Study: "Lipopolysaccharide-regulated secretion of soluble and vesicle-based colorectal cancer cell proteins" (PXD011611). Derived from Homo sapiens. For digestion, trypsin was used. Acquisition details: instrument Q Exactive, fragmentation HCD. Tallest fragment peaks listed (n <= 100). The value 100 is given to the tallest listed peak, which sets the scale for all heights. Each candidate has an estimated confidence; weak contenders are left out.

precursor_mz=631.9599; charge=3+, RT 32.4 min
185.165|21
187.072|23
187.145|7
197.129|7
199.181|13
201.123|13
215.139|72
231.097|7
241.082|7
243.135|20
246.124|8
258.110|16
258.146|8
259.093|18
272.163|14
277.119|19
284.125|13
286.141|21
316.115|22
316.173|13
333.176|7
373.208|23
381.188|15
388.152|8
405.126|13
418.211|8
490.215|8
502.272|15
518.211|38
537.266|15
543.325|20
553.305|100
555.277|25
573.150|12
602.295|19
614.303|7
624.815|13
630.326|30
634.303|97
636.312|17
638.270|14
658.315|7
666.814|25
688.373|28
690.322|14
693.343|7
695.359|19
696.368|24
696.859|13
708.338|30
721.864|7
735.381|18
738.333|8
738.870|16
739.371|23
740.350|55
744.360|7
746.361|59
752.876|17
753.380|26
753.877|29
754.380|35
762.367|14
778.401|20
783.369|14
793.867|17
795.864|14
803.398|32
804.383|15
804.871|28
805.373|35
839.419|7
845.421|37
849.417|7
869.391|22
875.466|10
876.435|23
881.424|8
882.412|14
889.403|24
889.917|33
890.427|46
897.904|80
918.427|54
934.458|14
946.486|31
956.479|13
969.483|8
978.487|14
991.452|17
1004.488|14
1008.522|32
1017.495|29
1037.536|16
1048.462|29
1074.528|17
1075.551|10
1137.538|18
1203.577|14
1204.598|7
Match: VGEEFEEQTVDGRPC(+71.04)K (fair, 75%)
Measured neutral mass: 1892.858 Da
Matched peaks: 258.146 a3 | 286.141 b3 | 316.115 GEE internal | 316.173 y5²⁺ | 418.211 y3 | 602.295 y10²⁺ | 614.303 y5-NH3 | 666.814 y11²⁺ | 740.350 y12²⁺ | 746.361 y6 | 795.864 y13-H2O²⁺ | 804.871 y13²⁺ | 805.373 y13²⁺ 13C | 845.421 y7 | 869.391 y14²⁺ | 889.403 y15-NH3²⁺ | 897.904 y15²⁺ | 946.486 y8 | 1074.528 y9 | 1203.577 y10